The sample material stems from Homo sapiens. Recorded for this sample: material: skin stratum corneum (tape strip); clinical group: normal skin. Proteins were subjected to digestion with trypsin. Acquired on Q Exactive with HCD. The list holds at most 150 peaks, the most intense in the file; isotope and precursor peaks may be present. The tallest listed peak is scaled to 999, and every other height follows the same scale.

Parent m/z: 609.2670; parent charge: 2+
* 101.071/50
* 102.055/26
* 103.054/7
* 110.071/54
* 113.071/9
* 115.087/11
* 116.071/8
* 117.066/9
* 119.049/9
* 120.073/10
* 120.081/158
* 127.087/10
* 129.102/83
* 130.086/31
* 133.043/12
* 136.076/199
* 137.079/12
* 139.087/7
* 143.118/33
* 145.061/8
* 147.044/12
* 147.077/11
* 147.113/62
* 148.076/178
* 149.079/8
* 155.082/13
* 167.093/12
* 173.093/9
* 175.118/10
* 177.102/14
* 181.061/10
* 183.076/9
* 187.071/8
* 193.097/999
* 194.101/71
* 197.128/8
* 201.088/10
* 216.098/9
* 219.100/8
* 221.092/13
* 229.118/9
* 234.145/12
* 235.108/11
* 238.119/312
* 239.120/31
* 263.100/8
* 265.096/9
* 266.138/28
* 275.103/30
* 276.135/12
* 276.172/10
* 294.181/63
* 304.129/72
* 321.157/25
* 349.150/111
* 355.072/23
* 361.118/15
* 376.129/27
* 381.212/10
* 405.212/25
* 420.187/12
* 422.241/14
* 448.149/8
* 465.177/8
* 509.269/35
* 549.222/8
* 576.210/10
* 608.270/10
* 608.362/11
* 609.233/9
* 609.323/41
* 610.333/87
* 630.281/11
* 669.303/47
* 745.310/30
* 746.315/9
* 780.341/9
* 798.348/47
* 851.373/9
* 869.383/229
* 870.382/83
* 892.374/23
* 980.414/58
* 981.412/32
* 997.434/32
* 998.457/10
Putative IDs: {"[+57.0215]-YQAEC[+57.0215]SQFK": 0.90}
PTMs: carbamidomethylation on the N-terminus and carbamidomethylation on C5
Calculated mass: 1216.5183 Da
Precursor error: +1.0 ppm
Matched intensity: 67%
Bonds covered: 8 of 8
Protein's organism: Homo sapiens
Order not fixed by the main ion series: none
Assigned peaks: 193.097 -> a1 | 869.383 -> y7 | 136.076 -> imm. Y | 120.081 -> imm. F | 349.150 -> b2 | 870.382 -> y7 iso1 | 129.102 -> y1-H2O | 194.101 -> a1 iso1 | 294.181 -> y2 | 147.113 -> y1 | 980.414 -> y8-NH3 | 101.071 -> imm. Q | 798.348 -> y6 | 669.303 -> y5 | 509.269 -> y4 | 981.412 -> y8-NH3 iso1 | 997.434 -> y8 | 130.086 -> y1-NH3 | 376.129 -> internal C[+57.0215]SQ | 102.055 -> imm. E | 321.157 -> a2 | 405.212 -> y3-NH3 | 361.118 -> internal AEC[+57.0215] | 422.241 -> y3 | 221.092 -> b1 | 420.187 -> b3 | 133.043 -> imm. C(cam) | 276.135 -> internal QF | 137.079 -> imm. Y iso1 | 201.088 -> internal AE | 276.172 -> y2-H2O | 851.373 -> y7-H2O | 216.098 -> internal SQ | 780.341 -> y6-H2O | 183.076 -> internal AE-H2O | 173.093 -> internal AE-CO | 448.149 -> internal AEC[+57.0215]S